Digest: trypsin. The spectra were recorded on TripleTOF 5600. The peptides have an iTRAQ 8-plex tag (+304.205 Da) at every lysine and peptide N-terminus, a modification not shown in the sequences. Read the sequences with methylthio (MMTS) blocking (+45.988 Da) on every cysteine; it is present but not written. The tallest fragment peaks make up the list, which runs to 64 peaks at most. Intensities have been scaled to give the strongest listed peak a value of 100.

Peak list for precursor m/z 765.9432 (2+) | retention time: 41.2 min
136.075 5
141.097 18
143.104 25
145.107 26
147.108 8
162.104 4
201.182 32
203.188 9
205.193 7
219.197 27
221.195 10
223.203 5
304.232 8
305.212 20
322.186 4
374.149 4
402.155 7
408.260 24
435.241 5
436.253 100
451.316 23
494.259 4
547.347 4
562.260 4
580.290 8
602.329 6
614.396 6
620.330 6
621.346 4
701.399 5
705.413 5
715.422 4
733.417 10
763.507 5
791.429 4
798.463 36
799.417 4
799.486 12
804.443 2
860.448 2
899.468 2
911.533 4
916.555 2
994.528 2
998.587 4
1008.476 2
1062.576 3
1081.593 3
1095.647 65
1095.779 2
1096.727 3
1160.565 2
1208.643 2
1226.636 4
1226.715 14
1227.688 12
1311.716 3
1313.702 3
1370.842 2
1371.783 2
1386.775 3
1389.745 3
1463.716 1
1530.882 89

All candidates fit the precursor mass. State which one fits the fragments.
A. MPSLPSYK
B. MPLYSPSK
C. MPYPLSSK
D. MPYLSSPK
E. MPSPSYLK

Option A. A count of matched b and y ions gives 8 for A, 4 for B, 4 for C, 4 for D and 6 for E.

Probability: 0.99
Assignments: 436.253 b1 | 1530.882 precursor | 1095.647 y7 | 798.463 y4 | 408.260 a1 | 451.316 y1 | 305.212 tag ion | 733.417 b4 | 602.329 b3-18 | 620.330 b3 | 136.075 immonium Y | 715.422 b4-18 | 998.587 y6 | 911.533 y5 | 1062.576 b7-18